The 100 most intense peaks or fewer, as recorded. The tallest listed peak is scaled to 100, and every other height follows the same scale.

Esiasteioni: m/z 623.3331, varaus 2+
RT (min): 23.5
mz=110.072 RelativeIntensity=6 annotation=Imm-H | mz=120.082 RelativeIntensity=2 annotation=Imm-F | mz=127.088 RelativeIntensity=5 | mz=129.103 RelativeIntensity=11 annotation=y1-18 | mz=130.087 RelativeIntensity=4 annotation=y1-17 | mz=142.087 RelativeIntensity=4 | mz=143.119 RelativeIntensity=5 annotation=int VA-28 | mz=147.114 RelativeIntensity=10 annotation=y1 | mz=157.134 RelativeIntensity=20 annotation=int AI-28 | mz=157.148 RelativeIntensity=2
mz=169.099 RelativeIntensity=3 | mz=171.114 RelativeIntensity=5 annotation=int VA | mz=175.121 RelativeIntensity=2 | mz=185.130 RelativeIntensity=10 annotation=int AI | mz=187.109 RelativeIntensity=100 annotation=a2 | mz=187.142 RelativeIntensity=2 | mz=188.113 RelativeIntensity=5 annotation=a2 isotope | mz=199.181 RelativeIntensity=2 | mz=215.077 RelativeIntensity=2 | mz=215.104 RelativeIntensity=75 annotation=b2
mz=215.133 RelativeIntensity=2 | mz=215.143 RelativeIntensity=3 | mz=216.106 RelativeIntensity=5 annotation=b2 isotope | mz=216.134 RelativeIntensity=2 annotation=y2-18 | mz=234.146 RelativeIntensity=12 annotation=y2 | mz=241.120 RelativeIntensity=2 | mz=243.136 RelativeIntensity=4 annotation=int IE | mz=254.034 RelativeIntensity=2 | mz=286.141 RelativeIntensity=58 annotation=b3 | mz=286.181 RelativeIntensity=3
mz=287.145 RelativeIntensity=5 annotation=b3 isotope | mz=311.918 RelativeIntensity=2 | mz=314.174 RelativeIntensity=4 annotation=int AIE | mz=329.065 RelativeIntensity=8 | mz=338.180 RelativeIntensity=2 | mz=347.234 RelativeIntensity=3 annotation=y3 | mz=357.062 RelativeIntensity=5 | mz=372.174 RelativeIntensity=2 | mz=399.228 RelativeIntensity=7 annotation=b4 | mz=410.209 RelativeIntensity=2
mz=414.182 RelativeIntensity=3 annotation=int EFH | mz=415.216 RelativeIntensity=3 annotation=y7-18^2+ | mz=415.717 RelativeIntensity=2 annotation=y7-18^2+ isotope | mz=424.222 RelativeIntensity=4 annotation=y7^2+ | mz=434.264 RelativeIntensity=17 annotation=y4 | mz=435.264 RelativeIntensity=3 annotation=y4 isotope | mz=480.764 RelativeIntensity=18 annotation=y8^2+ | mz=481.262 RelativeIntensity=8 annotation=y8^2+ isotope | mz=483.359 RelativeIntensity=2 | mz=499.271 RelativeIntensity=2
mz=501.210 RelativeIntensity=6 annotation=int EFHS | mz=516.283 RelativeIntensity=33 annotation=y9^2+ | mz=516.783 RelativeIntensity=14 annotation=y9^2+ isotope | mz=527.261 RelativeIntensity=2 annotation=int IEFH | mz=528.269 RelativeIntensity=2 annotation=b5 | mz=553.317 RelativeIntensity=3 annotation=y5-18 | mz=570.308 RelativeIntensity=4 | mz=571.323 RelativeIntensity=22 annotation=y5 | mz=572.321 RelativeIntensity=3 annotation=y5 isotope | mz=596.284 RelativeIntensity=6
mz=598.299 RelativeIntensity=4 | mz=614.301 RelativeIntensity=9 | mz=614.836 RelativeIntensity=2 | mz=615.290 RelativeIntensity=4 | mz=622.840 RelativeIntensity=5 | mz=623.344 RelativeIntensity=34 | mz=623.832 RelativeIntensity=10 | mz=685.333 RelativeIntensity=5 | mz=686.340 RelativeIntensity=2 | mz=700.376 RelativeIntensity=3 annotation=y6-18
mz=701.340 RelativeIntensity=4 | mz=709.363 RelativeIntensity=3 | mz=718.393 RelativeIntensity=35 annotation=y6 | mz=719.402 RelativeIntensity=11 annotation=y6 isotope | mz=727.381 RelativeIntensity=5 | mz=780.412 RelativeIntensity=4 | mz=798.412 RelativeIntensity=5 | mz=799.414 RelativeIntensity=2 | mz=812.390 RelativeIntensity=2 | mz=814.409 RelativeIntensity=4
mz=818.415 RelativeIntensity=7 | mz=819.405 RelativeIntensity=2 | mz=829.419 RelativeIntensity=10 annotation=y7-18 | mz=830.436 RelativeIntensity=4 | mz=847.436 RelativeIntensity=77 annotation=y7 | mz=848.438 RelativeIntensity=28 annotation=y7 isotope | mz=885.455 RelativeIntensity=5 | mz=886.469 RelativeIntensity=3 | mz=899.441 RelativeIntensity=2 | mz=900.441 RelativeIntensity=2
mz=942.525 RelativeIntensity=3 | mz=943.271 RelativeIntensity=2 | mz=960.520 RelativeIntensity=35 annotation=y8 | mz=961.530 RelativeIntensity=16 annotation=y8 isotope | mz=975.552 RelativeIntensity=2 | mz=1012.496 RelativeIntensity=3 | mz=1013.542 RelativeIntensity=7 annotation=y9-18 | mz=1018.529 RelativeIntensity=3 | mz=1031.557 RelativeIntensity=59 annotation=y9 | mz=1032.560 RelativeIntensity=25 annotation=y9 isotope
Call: DVAIEFHSLSK
Confidence: 0.99
Modified residues: none | Formula: C56H88N14O18 | Monoisotopic mass: 1244.6401 Da | Mass error: +9.3 ppm | Matched intensity: 80% | Cleavages seen: 9 of 10 | Protein: Aminotransferase (C3Y92_10570, A0A4V0YQV7) | Residues: 232-242 | Neutral mass: 1244.652 Da | Order not shown by the fragments: D1-V2

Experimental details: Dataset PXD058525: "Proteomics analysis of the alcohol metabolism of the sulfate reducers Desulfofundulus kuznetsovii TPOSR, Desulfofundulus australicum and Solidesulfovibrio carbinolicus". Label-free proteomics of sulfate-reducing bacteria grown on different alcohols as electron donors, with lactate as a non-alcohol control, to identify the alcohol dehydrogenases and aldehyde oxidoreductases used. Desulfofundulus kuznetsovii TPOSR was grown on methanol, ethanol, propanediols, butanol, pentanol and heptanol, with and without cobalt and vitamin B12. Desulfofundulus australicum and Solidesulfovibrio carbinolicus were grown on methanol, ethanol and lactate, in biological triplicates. Experimental condition: material: cells; genotype: wild type; treatment: electron donor: ethanol; dose: 20 mM; medium: sulfate basal medium with cobalt and vitamin B12; time: mid-exponential phase. Peptides were produced with trypsin as the protease. Instrument used: Orbitrap Exploris 480. Fragmentation used: HCD.